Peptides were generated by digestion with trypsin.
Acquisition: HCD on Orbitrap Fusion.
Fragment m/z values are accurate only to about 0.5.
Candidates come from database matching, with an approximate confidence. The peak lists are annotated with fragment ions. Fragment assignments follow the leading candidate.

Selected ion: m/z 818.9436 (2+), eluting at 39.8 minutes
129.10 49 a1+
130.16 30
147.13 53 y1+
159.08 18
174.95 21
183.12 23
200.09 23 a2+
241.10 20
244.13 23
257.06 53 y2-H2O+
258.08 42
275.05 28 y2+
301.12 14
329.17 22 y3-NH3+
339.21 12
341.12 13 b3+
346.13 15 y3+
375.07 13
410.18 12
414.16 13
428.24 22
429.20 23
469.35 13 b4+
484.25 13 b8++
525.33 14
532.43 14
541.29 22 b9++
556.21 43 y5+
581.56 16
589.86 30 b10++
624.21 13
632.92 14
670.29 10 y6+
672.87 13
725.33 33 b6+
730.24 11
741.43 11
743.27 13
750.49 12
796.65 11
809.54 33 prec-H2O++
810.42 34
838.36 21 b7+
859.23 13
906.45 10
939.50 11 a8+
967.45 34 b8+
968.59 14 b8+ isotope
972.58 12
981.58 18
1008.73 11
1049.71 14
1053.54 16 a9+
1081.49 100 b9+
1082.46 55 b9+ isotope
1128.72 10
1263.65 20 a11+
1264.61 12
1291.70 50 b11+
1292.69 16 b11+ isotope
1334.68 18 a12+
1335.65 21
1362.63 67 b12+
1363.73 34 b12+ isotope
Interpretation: RAIQQQIENPLAQQ
Confidence: 0.99
Formula: C69H117N23O23 | Mass error: +2.1 ppm | Intensity explained: 61% | Backbone bonds with an ion: 10 of 13 | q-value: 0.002 | Cleavage: one end was not made by the enzyme | Order not shown by the fragments: R1-I3